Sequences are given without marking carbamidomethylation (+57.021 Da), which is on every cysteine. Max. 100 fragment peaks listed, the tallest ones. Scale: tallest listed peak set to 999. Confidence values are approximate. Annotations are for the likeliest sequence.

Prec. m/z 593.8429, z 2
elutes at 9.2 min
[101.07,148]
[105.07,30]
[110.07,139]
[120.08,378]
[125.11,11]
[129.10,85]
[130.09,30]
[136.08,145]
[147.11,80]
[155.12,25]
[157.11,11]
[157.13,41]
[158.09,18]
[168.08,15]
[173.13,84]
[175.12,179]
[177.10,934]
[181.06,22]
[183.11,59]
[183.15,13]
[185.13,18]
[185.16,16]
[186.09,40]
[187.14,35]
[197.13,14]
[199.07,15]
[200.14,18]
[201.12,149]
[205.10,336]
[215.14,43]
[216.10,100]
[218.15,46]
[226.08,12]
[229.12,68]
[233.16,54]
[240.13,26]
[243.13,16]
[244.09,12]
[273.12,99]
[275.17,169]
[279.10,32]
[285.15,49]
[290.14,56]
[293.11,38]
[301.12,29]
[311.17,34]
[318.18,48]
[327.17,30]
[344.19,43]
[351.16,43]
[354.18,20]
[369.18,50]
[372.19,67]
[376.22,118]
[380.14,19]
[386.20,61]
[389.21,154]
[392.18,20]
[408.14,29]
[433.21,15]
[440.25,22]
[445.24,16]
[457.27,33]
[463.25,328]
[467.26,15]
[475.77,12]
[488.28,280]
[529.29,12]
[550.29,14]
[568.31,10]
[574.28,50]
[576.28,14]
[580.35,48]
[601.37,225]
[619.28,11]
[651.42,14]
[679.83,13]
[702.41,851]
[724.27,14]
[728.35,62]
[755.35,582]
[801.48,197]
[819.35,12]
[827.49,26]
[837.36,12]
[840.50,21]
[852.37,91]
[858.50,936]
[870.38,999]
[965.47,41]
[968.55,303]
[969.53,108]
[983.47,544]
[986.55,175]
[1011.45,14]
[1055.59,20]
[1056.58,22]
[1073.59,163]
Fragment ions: y(1) +R (175.12), y(2) +D (290.14), y(3) +V (389.21), y(4) +V (488.28), y(5) +L (601.37), y(6) +T (702.41), y(7) +V (801.48), y(8) +G (858.50), y(9) +Q (986.55), y(10) +S (1073.59), b(2) +LS (201.12), b(4) +QG (386.20), y(1)-H2O (157.11), y(1)-NH3 (158.09), y(2)-NH3 (273.12), y(3)-NH3 (372.19), y(9)-H2O (968.55), y(9)-NH3 (969.53), y(10)-H2O (1055.59), y(10)-NH3 (1056.58), b(2)-H2O (183.11), b(3)-H2O (311.17), b(4)-NH3 (369.18), b(5)-H2O (467.26), b(6)-H2O (568.31), a(2) (173.13), int. QGV (285.15), immonium Q (101.07)
Interpretation: LSQGVTLVVDR (99%)
Modified residues: none
Formula: C51H91N15O17
Monoisotopic mass: 1185.6717 Da
Error: -0.4 ppm
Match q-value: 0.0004

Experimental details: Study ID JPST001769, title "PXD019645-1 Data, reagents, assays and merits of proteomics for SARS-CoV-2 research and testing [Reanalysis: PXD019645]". Digestion enzyme: trypsin. For these measurements the instrument was Orbitrap Fusion Lumos.